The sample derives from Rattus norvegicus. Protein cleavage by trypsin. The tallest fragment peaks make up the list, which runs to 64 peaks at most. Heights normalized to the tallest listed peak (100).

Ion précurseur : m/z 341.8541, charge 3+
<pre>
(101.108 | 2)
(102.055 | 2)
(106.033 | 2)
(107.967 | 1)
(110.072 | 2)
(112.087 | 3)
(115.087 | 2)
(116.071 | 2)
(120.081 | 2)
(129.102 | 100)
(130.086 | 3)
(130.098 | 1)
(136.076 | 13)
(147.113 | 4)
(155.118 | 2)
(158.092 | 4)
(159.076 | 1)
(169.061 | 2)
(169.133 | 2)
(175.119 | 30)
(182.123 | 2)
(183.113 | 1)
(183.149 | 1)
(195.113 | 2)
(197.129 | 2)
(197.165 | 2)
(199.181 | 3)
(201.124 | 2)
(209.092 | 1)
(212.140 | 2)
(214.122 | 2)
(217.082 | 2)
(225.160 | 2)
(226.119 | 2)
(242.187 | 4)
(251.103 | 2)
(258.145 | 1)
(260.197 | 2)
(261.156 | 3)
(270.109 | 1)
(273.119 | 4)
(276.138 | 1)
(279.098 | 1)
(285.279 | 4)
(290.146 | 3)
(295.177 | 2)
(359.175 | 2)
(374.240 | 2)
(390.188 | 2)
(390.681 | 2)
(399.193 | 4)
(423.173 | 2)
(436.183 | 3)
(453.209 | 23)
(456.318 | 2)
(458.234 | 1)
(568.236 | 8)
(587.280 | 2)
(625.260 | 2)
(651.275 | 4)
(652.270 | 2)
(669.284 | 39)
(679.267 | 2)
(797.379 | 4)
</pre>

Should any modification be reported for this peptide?
No, none.

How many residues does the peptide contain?
Residue count: 8.

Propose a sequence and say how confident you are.
ILKTDYDR - 99%

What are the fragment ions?
175.119 y(1) +R
290.146 y(2) +D
453.209 y(3) +Y
568.236 y(4) +D
669.284 y(5) +T
797.379 y(6) +K
399.193 y(6)++
456.318 b(4)
158.092 y(1)-NH3
273.119 y(2)-NH3
436.183 y(3)-NH3
651.275 y(5)-H2O
390.188 y(6)-H2O++
390.681 y(6)-NH3++
169.133 b(3)-H2O++
199.181 a(2)
217.082 internal-TD
242.187 internal-LK
251.103 internal-DY-CO
279.098 internal-DY
101.108 Imm-K
112.087 Imm-R-NH3
136.076 Imm-Y